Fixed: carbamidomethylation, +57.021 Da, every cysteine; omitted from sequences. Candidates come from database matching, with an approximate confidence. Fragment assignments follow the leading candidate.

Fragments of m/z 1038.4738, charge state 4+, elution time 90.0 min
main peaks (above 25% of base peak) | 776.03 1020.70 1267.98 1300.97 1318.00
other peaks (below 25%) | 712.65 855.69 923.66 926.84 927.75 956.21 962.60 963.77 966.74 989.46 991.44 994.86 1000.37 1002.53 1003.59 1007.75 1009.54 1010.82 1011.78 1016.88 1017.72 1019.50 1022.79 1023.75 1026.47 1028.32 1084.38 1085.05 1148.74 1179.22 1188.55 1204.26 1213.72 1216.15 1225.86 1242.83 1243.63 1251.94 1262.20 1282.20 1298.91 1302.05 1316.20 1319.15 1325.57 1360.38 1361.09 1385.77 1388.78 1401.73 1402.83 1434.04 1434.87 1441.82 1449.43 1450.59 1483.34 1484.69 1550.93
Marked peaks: 776.03 y14 2+, 855.69 y23 3+, 1318.00 y24 2+ +A, 1216.15 y32 3+, 1267.98 y34 3+ +GV, 1188.55 b10, 1388.78 b12 +EA, 1179.22 b21 2+, 1300.97 b23 2+ or y35 3+
Putative IDs:
1. HLVGVCYTEEEAKALAEEVEVQ(deam)DGPNDDGEMFMRPGK: very weak, 15%
2. HLVGVCYTEEEAKALAEEVEVQDGPN(deam)DDGEMFMRPGK: very weak, 10%
The doubt is over which residue is modified.

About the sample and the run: The sample under study is from Mus musculus. Conditions of this sample: strain: C57BL/6J; material: soleus muscle; treatment: hypergravity. Digestion protease: trypsin. Instrument = LTQ Orbitrap Elite. Fragment masses are of low resolution, good to about 0.5 m/z.